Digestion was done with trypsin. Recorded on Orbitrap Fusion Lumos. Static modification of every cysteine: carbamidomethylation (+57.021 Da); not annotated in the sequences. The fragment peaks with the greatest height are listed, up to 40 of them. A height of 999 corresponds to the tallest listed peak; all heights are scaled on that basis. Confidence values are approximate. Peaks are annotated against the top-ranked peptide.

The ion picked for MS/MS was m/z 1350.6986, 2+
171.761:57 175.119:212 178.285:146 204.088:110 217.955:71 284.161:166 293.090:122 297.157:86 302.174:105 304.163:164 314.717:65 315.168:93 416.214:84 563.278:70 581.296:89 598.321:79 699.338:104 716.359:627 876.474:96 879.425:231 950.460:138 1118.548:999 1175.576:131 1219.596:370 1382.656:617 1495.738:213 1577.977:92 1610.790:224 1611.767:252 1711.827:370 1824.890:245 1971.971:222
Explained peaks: y1 +R (175.12), y6 (716.36), y7 +Y (879.43), y8 +A (950.46), y10 +PA (1118.55), y11 +T (1219.60), y12 +Y (1382.66), y13 +I (1495.74), y14 +D (1610.79), y15 +T (1711.83), y16 +L (1824.89), y17 +F (1971.97), b3 +STL (302.17), b8 (876.47), y6-NH3 (699.34), b3-H2O (284.16), b6-H2O (598.32), int. LNS-H2O (297.16), int. LNS (315.17)
Proposed sequence: STLLNSLFLTDIYTPAAYPSAE(+14.02)E(+14.02)R (confidence 85%)
Elemental formula: C123H190N28O40 | Calculated monoisotopic mass: 2699.3694 Da | Mass error: +4.9 ppm | Matched intensity: 78% | Cleavages seen: 13 of 23 | Residues the ladder does not order: S1-L3, L4-L7, P15-A16, P19-E23